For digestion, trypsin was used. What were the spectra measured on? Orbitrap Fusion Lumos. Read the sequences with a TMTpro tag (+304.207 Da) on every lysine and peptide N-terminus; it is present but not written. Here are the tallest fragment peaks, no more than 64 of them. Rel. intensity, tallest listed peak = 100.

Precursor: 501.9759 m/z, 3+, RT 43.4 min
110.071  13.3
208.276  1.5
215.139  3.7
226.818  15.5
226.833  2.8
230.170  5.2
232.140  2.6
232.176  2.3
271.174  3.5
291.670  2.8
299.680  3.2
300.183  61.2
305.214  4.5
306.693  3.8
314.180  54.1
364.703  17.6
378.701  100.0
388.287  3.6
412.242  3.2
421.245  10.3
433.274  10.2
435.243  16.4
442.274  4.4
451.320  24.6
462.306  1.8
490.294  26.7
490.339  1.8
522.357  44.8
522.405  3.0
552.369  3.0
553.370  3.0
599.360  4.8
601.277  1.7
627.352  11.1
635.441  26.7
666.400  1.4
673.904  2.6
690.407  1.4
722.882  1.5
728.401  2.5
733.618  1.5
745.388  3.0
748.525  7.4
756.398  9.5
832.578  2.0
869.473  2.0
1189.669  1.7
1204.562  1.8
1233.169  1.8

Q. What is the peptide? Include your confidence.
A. QGHEIIAK [99%]

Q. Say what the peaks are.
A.
| m/z | ion |
|---|---|
| 110.071 | immonium H |
| 305.214 | cleaved tag |
| 314.180 | b(3)^2 |
| 378.701 | b(4)^2 |
| 433.274 | b(1) |
| 435.243 | b(5)^2 |
| 451.320 | y(1) |
| 490.294 | b(2) |
| 522.357 | y(2) |
| 599.360 | a(3) |
| 627.352 | b(3) |
| 635.441 | y(3) |
| 728.401 | a(4) |
| 748.525 | y(4) |
| 756.398 | b(4) |
| 869.473 | b(5) |

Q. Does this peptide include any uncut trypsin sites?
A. Zero.

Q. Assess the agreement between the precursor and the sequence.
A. That is an error of -0.5 ppm, since the calculated m/z is 501.9761.